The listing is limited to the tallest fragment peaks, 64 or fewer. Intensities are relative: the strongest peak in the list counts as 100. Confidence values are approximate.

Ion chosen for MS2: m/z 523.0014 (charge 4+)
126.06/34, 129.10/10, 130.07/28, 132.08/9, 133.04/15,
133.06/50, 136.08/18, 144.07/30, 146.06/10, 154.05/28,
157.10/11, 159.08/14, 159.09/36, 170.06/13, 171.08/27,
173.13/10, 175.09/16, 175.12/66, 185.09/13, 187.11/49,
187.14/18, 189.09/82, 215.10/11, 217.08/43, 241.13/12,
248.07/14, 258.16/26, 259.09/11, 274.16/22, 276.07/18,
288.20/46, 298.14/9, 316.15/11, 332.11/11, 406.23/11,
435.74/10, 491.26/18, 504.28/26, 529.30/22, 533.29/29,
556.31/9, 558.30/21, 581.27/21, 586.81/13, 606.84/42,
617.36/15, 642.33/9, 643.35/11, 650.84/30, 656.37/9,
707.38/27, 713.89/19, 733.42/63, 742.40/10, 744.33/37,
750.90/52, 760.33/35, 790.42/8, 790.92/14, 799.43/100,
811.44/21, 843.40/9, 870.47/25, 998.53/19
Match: SEDC[Carbamidomethyl]PSIQDRFHLSEIR, probability 0.99
Mass error: +3.4 ppm | Explained intensity: 39% | From protein: Gamma-crystallin C (CRYGC, P07315) | Location: 106-122 | Organism: Homo sapiens | Order not fixed by the main ion series: S1-E2, R10-H12, S14-E15
Peak identities: 175.12 y1, 288.20 y2, 504.28 y4, 617.36 y5, 529.30 y8 2+, 586.81 y9 2+, 650.84 y10 2+, 707.38 y11 2+, 750.90 y12 2+, 799.43 y13 2+, 533.29 y13 3+, 217.08 b2, 332.11 b3, 642.33 y10-NH3 2+, 790.42 y13-H2O 2+, 790.92 y13-NH3 2+, 189.09 a2, 133.04 imm C(cam)

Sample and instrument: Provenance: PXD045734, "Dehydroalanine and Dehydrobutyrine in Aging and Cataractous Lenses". Organism: Homo sapiens. The protein sample was treated with trypsin for digestion. Run on Q Exactive, fragmented with HCD.